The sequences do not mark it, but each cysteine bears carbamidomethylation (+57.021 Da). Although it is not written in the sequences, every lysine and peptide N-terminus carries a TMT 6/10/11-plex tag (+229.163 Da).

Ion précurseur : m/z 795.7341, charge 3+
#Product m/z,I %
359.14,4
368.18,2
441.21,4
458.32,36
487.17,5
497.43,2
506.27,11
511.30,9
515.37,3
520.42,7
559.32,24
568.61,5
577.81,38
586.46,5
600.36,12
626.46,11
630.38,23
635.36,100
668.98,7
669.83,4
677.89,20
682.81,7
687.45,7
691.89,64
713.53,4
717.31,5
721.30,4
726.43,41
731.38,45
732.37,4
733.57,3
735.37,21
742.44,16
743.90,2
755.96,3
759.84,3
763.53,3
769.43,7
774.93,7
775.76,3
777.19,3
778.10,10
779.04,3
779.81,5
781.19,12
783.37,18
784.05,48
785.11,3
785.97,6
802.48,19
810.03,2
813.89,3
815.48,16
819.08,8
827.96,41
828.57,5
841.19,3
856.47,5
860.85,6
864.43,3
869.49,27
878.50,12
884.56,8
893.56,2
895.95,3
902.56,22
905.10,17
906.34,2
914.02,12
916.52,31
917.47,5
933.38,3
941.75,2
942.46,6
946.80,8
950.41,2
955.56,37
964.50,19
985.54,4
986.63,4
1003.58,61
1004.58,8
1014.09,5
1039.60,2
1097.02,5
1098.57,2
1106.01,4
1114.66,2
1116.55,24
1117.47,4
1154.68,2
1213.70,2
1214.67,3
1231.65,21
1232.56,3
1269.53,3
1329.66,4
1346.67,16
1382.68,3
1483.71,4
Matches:
1. EAGLSQSHDDLSNATATPSVR [secure]
Chemical formula: C95[13C]4H162N29[15N]O38
Calculated monoisotopic mass: 2384.1771 Da
Cleavages seen: 15 of 20
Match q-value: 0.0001
Neutral mass: 2384.180 Da
Order not shown by the fragments: A2-L4, P18-R21
Fragment matches:
- 635.36: b10^2+
- 691.89: b11^2+
- 1003.58: y10
- 731.38: y7
- 726.43: b12-18^2+
- 827.96: b14^2+
- 577.81: b9^2+
- 955.56: b17-18^2+
- 458.32: y4
- 916.52: y9
- 869.49: b15-18^2+
- 1116.55: y11
- 559.32: y5
- 630.38: y6
- 902.56: b7
- 735.37: b12^2+
- 1231.65: y12
- 802.48: y8
- 964.50: b17^2+
- 783.37: b13-18^2+
- 905.10: b16-18^2+
- 815.48: b6
- 742.44: y14^2+
- 1346.67: y13
- 914.02: b16^2+
- 600.36: b4
- 878.50: b15^2+
- 626.46: b10-18^2+
- 819.08: b14-18^2+
- 884.56: y17-18^2+ or b7-18
- 1004.58: y10 M+1
- 687.45: b5
- 785.97: y15^2+
- 1014.09: y20^2+
- 917.47: y9 M+1
- 985.54: y10-18
- 1117.47: y11 M+1
- 1483.71: y14
- 732.37: y7 M+1
- 1382.68: b11
- 1232.56: y12 M+1
- 1269.53: b10
- 1039.60: b8
- 893.56: y17^2+
- 1154.68: b9

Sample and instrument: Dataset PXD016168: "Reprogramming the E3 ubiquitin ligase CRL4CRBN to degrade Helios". The sample under study is from Homo sapiens. Recorded for this sample: run type: fraction series; strain: Jurkat; material: cells; health: T-cell acute lymphoblastic leukemia cell line; time: 4 hours; tmt channels: vehicle (DMSO) x3, ALV1 1 µM, ALV2 1 µM; fraction: 8. Proteins were proteolysed with trypsin. Measured on Orbitrap Fusion Lumos (CID). Expect fragment mass errors of up to 0.5 m/z.